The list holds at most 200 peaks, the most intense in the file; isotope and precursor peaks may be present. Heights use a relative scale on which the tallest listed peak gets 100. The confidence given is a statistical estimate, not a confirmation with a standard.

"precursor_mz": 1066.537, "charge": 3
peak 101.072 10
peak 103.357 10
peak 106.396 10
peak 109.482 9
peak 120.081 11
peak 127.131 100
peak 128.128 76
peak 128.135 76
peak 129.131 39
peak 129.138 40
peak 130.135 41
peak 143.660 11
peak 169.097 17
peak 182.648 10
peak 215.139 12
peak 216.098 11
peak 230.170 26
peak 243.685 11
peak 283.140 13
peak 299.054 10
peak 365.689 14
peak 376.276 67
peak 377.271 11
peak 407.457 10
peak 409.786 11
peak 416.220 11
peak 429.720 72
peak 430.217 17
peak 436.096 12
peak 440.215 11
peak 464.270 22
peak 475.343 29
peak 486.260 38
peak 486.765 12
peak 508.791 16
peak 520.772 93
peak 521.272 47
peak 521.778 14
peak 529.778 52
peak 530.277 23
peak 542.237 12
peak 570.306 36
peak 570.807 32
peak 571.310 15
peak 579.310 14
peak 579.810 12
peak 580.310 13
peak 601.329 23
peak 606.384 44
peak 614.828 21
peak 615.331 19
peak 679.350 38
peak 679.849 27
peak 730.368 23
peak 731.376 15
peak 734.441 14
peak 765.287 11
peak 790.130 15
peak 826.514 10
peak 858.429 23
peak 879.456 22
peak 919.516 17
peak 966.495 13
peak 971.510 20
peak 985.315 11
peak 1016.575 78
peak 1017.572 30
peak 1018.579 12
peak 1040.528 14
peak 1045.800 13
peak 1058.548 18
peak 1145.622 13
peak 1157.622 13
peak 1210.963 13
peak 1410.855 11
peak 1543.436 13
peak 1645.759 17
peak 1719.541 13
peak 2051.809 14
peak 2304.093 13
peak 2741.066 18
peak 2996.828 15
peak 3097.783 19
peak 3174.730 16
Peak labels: 376.276 is y1 | 475.343 is y2 | 606.384 is y3 | 734.441 is y4 | 919.516 is y6 | 1016.575 is y7 | 508.791 is y7++ | 1145.622 is y8 | 464.270 is b2 | 601.329 is b3 | 730.368 is b4 | 365.689 is b4++ | 858.429 is b5 | 429.720 is b5++ | 971.510 is b6 | 486.260 is b6++ | 1058.548 is b7 | 529.778 is b7++ | 1157.622 is b8 | 579.310 is b8++ | 614.828 is b9++ | 679.350 is b10++ | 1040.528 is b7-H2O | 520.772 is b7-H2O++ | 570.306 is b8-H2O++ | 169.097 is internal PA | 215.139 is internal IT | 216.098 is internal TN | 283.140 is internal PAN | 542.237 is internal PANQM | 101.072 is imm. Q | 120.081 is imm. F | 230.170 is intact tag | 127.131 is reporter | 128.128 is reporter | 128.135 is reporter | 129.131 is reporter | 129.138 is reporter | 130.135 is reporter | 430.217 is b5++ iso1 | 486.765 is b6++ iso1 | 521.272 is b7-H2O++ iso1 | 521.778 is b7-H2O++ iso2 | 530.277 is b7++ iso1 | 570.807 is b8-H2O++ iso1 | 571.310 is b8-H2O++ iso2 | 579.810 is b8++ iso1 | 580.310 is b8++ iso2 | 615.331 is b9++ iso1 | 679.849 is b10++ iso1 | 731.376 is b4 iso1 | 1017.572 is y7 iso1 | 1018.579 is y7 iso2
Top hit: (+229.16)-AYHEQLSVAEITNAC(+45.99)FEPANQMVK(+229.16) (confidence 99%)
Mods: a TMT 6/10/11-plex tag on the N-terminus, methylthio (MMTS) blocking on C15 and a TMT 6/10/11-plex tag on K24
Theoretical neutral mass: 3196.5761 Da
Explained intensity: 80%
Bonds covered: 16 of 23
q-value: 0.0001
Residues the ladder does not order: A1-Y2, I11-F16, A19-N20

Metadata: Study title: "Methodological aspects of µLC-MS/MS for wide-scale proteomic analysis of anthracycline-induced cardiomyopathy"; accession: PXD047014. Organism(s): Oryctolagus cuniculus. Conditions of this sample: strain: New Zealand White; material: left ventricular myocardium; tmt channels: daunorubicin-treated and saline control, 3 animals each. Digested with trypsin. Mass spectrometer Q Exactive, fragmentation HCD.